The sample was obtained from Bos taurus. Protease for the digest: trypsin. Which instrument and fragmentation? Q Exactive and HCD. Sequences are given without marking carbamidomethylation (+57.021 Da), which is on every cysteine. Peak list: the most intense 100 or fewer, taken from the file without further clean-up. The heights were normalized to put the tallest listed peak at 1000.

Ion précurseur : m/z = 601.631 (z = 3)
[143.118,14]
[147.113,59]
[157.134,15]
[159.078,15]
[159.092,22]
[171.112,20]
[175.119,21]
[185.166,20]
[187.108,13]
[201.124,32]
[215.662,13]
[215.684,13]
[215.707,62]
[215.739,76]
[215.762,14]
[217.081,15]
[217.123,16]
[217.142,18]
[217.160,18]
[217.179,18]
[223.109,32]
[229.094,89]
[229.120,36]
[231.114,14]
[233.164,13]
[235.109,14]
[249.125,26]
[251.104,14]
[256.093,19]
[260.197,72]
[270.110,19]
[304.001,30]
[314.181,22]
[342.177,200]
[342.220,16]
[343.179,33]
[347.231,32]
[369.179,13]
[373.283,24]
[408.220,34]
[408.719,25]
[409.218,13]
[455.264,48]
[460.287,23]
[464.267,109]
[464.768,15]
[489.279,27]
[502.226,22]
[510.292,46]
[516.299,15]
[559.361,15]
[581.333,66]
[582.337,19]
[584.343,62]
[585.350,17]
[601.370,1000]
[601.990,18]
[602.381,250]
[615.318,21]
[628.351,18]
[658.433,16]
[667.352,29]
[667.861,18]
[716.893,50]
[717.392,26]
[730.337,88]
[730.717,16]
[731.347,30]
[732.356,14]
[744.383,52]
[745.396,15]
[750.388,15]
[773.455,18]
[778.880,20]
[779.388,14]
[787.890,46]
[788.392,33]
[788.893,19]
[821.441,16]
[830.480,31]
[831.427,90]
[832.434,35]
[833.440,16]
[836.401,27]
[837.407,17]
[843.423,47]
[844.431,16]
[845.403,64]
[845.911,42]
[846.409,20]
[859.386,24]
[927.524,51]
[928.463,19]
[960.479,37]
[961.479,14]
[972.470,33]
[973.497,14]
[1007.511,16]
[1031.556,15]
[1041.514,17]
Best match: IDTRN[Deamidated]ELESYAYSLK, 0.95
PTMs: deamidation on N5
Chemical formula: C79H123N19O29
Calculated monoisotopic mass: 1801.8734 Da
Bond coverage: 11 of 14
Species: Bos taurus
Assigned peaks: y1 (147.113) | a2 (201.124) | b2 (229.120) | y2 (260.197) | y3 (347.231) | int. TRN[Deamidated]E (502.226) | y4 (510.292) | y5 (581.333) | y5 13C (582.337) | b6 (730.337) | b6 13C (731.347) | b6 13C2 (732.356) | y6 (744.383) | y13-H2O 2+ (778.880) | y13-H2O 2+ 13C (779.388) | y13 2+ (787.890) | y13 2+ 13C (788.392) | y13 2+ 13C2 (788.893) | y7 (831.427) | y7 13C (832.434) | y7 13C2 (833.440) | y14-H2O 2+ (836.401) | b7 (843.423) | b7 13C (844.431) | y14 2+ (845.403) | y14 2+ 13C (845.911) | y14 2+ 13C2 (846.409) | y8 (960.479) | y8 13C (961.479) | b8 (972.470)